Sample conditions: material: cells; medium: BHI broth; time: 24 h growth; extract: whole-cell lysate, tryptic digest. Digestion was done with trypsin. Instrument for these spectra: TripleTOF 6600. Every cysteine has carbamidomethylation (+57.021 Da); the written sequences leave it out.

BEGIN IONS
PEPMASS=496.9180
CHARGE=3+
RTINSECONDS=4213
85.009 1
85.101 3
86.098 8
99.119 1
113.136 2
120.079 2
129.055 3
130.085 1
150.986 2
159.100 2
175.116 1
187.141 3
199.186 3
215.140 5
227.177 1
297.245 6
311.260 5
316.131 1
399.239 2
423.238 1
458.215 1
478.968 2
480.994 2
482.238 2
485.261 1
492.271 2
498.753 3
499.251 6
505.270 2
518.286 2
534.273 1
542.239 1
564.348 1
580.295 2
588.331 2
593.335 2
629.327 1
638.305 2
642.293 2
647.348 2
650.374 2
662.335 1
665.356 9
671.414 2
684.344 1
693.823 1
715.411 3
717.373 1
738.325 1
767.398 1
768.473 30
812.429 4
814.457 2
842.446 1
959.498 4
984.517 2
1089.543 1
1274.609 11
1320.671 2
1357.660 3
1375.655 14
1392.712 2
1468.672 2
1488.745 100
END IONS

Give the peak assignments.
1488.745 parent, 1375.655 y(11), 1274.609 y(10), 665.356 y(5), 86.098 imm(L/I), 215.140 b(2), 959.498 y(7), 812.429 y(6), 187.141 a(2), 1357.660 y(11)-18, 120.079 imm(F), 518.286 y(4), 647.348 y(5)-18, 580.295 y(9)^2, 130.085 y(1)-17, 423.238 int FFK

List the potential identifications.
LTDAEFFFKQDK
Conf.: confident, 99%

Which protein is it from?
Glycine--tRNA ligase beta subunit (glyS, Q3KKF3), residues 322 to 333.

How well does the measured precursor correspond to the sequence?
That is an error of +1.7 ppm, since the calculated m/z is 496.9172.